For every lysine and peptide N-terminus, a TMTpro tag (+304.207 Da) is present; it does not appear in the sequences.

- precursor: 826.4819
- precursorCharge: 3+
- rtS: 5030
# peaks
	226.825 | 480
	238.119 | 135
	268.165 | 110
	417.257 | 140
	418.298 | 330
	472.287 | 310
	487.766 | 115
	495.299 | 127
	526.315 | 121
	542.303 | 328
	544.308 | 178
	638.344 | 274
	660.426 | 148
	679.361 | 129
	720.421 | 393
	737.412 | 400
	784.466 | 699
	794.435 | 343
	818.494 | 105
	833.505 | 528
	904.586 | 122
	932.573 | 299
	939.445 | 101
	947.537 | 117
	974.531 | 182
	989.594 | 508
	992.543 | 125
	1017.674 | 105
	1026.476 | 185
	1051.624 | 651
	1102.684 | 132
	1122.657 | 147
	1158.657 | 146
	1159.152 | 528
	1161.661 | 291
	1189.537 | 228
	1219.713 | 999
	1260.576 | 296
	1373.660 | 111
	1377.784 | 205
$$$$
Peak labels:
* 418.30 = b1
* 472.29 = y4
* 660.43 = b3
* 904.59 = y5
* 947.54 = b6
* 818.49 = b5
* 1017.67 = y6
Call: LLESAEGQAAWLKPLSR
Estimated probability: 90%
Elemental formula: C100[13C]14H187N25[15N]4O31
Monoisotopic mass: 2476.4299 Da
Error: -2.4 ppm
Intensity explained: 11%
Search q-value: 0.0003
Observed mass: 2476.424 Da

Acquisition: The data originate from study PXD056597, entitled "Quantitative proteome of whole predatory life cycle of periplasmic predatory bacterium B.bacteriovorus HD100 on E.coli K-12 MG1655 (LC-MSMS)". The analysed material came from Bdellovibrio bacteriovorus HD100. The sample: strain: HD100 and K-12 MG1655; material: cell pellet; genotype: wild type; medium: Ca/HEPES buffer. The proteins were cleaved with trypsin. Data were collected on Orbitrap Fusion Lumos.